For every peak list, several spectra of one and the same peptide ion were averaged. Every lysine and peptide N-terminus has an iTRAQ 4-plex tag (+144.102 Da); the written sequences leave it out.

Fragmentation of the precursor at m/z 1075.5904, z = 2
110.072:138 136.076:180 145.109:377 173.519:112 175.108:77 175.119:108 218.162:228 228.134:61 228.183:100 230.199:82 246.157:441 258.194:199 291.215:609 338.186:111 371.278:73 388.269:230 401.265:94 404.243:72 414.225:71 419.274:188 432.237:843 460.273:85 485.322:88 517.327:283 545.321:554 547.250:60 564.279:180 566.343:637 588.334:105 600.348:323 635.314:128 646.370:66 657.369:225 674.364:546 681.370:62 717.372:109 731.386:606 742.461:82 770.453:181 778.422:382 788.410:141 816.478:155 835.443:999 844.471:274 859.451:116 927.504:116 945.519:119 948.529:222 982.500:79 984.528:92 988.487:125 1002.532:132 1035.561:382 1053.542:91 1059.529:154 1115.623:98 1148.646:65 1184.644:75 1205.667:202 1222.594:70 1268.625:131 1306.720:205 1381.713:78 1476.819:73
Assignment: TWIEGLTGLSIGPDFQK
Reliability: high
Modified residues: only the fixed ones; Formula: C94[13C]6H156N22[15N]2O28; Residues whose order the peaks leave open: none
Peak identities:
- 145.109: cleaved tag
- 218.162: a(1)
- 246.157: b(1)
- 291.215: y(1)
- 401.265: y(2)-H2O
- 404.243: a(2)
- 414.225: b(2)-H2O
- 419.274: y(2)
- 432.237: b(2)
- 517.327: a(3)
- 545.321: b(3)
- 566.343: y(3)
- 646.370: a(4)
- 674.364: b(4)
- 681.370: y(4)
- 731.386: b(5)
- 778.422: y(5)
- 816.478: a(6)
- 835.443: y(6)
- 844.471: b(6)
- 927.504: b(7)-H2O
- 945.519: b(7)
- 948.529: y(7)
- 984.528: b(8)-H2O
- 1002.532: b(8)
- 1035.561: y(8)
- 1115.623: b(9)
- 1148.646: y(9)
- 1184.644: b(10)-H2O
- 1205.667: y(10)
- 1306.720: y(11)
- 1476.819: y(13)

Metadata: Taxonomy: Plasmodium falciparum. Fragmentation was carried out by HCD.